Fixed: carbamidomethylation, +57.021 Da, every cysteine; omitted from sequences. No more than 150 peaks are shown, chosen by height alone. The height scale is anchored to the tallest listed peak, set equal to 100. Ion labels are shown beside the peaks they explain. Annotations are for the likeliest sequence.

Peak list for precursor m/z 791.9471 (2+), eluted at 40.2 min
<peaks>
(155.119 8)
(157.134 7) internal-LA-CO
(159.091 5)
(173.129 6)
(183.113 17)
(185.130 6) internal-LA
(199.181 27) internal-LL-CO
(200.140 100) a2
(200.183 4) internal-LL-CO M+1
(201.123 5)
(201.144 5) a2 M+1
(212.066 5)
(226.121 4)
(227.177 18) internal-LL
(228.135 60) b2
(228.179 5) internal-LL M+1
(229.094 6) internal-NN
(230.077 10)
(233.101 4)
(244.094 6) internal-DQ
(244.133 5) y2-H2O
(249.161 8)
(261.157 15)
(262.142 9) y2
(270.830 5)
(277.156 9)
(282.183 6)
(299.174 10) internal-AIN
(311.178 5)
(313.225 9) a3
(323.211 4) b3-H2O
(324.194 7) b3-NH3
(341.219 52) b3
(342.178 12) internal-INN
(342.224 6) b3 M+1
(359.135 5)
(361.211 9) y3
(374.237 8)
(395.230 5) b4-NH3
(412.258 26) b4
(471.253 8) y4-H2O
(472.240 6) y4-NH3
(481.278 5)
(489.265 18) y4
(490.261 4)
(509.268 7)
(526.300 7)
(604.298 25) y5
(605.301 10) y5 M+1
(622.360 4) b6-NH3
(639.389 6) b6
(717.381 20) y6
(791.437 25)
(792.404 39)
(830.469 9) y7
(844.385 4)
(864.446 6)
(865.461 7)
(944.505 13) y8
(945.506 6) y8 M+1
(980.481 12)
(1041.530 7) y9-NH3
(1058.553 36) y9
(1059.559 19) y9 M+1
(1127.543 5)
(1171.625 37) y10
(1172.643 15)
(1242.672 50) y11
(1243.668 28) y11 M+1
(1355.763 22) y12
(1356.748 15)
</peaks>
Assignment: NLLAINNLIDQVDK (almost certain, 99%)
Formula: C69H119N19O23
Calculated mass: 1581.8726 Da
Precursor mass error: +4.4 ppm
Measured neutral mass: 1581.880 Da

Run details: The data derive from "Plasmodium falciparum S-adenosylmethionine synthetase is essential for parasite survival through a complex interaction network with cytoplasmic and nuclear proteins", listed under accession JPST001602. Experimental condition: organism: Plasmodium falciparum; strain: NF54; extract: streptavidin pull-down of biotinylated proteins; method: nanoLC-MS/MS Orbitrap Exploris 480 DDA positive mode. Protease: trypsin. Ions fragmented via HCD.